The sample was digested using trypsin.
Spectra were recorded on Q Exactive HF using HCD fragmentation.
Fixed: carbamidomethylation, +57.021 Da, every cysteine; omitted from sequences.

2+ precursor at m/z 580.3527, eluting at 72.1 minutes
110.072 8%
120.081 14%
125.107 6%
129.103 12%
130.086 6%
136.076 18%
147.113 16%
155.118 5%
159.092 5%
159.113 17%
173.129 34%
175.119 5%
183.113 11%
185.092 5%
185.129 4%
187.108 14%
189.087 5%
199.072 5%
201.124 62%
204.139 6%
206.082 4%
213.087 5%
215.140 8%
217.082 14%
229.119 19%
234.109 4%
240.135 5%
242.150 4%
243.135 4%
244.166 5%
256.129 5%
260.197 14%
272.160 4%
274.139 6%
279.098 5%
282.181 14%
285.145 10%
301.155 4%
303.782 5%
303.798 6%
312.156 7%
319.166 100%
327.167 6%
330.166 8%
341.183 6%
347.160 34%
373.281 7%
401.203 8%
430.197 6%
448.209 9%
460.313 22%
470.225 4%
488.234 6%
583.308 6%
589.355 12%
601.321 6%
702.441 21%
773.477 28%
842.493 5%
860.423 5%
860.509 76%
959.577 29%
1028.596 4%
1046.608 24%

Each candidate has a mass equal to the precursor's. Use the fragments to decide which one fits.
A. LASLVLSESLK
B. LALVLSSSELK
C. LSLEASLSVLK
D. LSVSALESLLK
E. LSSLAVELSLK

Final answer: D, LSVSALESLLK.

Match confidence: 99%
Peaks accounted for:
ion	m/z
y1-H2O	129.103
y1-NH3	130.086
y1	147.113
SV-CO internal	159.113
a2	173.129
b2-H2O	183.113
AL internal	185.129
SV internal	187.108
ES-CO internal	189.087
ES-H2O internal	199.072
b2	201.124
LE-CO internal	215.140
ES internal	217.082
LE internal	243.135
SVS-H2O internal	256.129
y2	260.197
SAL internal	272.160
SVS internal	274.139
b3-H2O	282.181
LES-H2O internal	312.156
LES internal	330.166
y3	373.281
SALE internal	401.203
y4	460.313
y5	589.355
y6	702.441
y7	773.477
y8-H2O	842.493
y8	860.509
y9	959.577
y10-H2O	1028.596
y10	1046.608